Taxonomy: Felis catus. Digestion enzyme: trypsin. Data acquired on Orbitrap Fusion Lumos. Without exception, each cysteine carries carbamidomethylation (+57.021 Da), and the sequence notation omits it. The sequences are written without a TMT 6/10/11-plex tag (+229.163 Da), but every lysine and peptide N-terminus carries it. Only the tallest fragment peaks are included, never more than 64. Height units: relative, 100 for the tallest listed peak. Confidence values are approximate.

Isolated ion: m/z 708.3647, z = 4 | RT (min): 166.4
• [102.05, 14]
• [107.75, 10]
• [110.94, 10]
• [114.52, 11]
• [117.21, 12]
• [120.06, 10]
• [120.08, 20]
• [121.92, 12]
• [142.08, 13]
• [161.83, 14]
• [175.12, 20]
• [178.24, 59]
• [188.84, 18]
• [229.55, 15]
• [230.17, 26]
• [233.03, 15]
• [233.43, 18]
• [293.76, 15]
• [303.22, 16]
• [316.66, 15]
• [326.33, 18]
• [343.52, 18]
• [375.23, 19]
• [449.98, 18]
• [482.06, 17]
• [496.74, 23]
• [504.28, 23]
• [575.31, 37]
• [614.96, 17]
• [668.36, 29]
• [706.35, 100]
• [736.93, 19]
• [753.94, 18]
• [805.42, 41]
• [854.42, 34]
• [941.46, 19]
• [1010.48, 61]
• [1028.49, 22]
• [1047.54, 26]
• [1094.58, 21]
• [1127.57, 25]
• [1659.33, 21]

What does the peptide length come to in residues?
It has 24 residues.

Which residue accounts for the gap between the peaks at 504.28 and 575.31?
Measured gap 71.03 versus residue mass 71.04: a match to alanine (A).

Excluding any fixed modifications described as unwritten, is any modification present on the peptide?
No, none to report.

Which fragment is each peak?
175.12 y1; 375.23 y3; 504.28 y4; 575.31 y5; 706.35 y6; 805.42 y7; 1047.54 y9; 668.36 b4; 854.42 b6; 941.46 b7; 1028.49 b8; 1010.48 b8-H2O; 102.05 immonium E; 120.08 immonium F; 230.17 tag ion

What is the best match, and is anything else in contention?
- FFSGADSSVLELTEAELVMAETVR, probability 0.99

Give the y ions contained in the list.
y1, y3, y4, y5, y6, y7 and y9.

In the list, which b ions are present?
b4, b6, b7 and b8.

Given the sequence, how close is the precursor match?
Error in ppm: -0.4 (calculated m/z 708.3650).